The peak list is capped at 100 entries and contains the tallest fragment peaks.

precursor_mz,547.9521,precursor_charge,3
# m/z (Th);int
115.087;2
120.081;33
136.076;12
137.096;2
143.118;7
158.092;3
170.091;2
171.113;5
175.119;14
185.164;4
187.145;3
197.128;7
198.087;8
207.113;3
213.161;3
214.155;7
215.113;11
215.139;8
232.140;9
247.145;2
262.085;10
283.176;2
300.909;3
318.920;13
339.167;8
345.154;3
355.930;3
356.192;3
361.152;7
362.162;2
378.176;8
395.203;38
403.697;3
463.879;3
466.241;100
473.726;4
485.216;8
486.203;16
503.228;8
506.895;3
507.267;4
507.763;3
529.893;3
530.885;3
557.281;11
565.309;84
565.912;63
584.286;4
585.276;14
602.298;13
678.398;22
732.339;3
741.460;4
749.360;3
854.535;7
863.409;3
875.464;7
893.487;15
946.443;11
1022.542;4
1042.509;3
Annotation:
120.081 → F immonium
136.076 → Y immonium
143.118 → internal-VA-CO
158.092 → y1-NH3
171.113 → internal-VA
175.119 → y1
185.164 → internal-LV-CO
187.145 → internal-TL-CO
197.128 → internal-TL-H2O
213.161 → internal-LV
214.155 → a2
215.113 → y2-NH3
215.139 → internal-TL
232.140 → y2
247.145 → internal-VF
262.085 → internal-NM[+15.9949]
339.167 → b3-NH3
356.192 → b3
361.152 → internal-NM[+15.9949]V
378.176 → y3-NH3
395.203 → y3
466.241 → y4
485.216 → b4-H2O
486.203 → b4-NH3
503.228 → b4
565.309 → y5
584.286 → b5-H2O
585.276 → b5-NH3
602.298 → b5
678.398 → y6
732.339 → b6-NH3
749.360 → b6
863.409 → b8
875.464 → y9-H2O
893.487 → y9
946.443 → b9-H2O
1022.542 → y10-H2O
What it could be:
  QINM[+15.9949]VFGGTLVAYGR: very high
Theoretical neutral mass: 1640.8345 Da
Share of listed intensity explained: 77%
Backbone bonds with an ion: 11 of 14
Source protein: P-type Ca(2+) transporter (CD630_16370, Q186J2)
Location: 208-222
Observed mass: 1640.834 Da

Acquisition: The sample was obtained from Clostridioides difficile 630. Conditions of this sample: strain: 630Δerm; genotype: wild type; material: cells; medium: brain heart infusion; treatment: none (control, before nisin); time: 0 min; extract: membrane fraction; method: Q Exactive, top10 DDA. Digested with trypsin. Which fragmentation method? HCD.